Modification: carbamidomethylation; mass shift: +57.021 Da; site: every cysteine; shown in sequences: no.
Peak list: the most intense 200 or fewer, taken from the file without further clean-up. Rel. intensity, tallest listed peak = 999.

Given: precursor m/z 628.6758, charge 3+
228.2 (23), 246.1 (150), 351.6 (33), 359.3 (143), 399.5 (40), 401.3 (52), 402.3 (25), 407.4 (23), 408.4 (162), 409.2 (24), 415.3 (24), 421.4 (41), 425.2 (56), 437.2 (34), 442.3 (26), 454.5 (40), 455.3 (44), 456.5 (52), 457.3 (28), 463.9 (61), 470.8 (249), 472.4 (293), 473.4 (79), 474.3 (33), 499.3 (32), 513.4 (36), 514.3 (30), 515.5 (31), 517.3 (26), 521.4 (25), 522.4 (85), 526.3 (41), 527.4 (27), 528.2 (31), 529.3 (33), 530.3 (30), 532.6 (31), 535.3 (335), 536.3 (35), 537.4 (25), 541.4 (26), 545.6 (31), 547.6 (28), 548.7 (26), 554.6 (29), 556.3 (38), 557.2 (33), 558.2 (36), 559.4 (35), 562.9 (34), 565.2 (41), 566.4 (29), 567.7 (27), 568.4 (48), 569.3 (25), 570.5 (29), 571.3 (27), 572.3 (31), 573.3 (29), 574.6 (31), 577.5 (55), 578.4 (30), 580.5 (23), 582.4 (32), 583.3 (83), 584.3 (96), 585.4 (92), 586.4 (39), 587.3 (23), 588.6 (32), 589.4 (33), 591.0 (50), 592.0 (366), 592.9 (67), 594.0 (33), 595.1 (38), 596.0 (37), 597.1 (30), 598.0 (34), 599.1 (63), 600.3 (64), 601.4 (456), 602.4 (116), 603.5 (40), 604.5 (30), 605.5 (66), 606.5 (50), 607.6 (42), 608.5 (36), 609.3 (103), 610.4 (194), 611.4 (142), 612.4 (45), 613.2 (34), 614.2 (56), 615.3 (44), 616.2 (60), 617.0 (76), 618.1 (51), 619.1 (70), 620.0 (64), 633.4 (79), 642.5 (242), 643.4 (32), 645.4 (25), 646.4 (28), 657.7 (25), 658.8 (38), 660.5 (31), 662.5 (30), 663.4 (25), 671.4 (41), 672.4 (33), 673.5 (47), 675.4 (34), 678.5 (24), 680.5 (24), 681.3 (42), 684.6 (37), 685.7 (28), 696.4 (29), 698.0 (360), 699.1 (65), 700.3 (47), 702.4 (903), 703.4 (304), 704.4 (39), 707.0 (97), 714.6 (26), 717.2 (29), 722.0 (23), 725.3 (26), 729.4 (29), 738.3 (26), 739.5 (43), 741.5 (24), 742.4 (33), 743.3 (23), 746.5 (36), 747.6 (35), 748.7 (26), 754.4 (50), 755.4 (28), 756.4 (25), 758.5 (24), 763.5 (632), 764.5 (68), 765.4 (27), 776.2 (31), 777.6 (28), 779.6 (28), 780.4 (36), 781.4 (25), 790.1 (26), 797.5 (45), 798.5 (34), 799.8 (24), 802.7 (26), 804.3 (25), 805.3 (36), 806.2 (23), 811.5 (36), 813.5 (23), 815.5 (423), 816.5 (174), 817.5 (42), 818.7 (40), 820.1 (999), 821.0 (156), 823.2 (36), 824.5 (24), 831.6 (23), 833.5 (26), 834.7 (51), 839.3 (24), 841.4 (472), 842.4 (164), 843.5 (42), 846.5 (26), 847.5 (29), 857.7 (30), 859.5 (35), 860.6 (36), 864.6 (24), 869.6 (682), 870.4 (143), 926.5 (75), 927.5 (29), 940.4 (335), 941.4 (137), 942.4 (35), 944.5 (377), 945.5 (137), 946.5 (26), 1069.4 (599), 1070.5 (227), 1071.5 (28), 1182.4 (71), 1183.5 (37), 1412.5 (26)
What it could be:
* VPDIGTDE[Methyl]VEITEILVK, probability 0.85
Mods: methylation on E8; Theoretical neutral mass: 1883.0139 Da; Error: -4.4 ppm; Intensity explained: 60%; Neutral mass: 1883.006 Da; Order taken from the database: V1-I4, G5-E8
Peak assignments: y(2) at 246.1, y(3) at 359.3, y(7)(2+) at 408.4, b(4) at 425.2, b(9)(2+) at 470.8, y(4) at 472.4, y(4) iso1 at 473.4, y(9)(2+) at 522.4, b(10)(2+) at 535.3, b(6) or y(5)-H2O at 583.3, y(5)-NH3 at 584.3, b(11)(2+) at 592.0, y(5) at 601.4, y(5) iso1 at 602.4, b(12)(2+) or y(11)-H2O(2+) at 642.5, b(13)-H2O(2+) at 698.0, y(6) at 702.4, y(6) iso1 at 703.4, b(13)(2+) at 707.0, b(14)(2+) at 763.5, y(7) at 815.5, y(7) iso1 at 816.5, b(15)(2+) at 820.1, b(8) at 841.4, b(8) iso1 at 842.4, b(16)(2+) at 869.6, b(9) at 940.4, b(9) iso1 at 941.4, y(8) at 944.5, y(8) iso1 at 945.5, b(10) at 1069.4, b(10) iso1 at 1070.5

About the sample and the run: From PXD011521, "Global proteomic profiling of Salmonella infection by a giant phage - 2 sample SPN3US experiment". The digesting enzyme was trypsin. What were the spectra measured on? LTQ Orbitrap Velos. The fragment scans are low resolution (about ±0.5 m/z).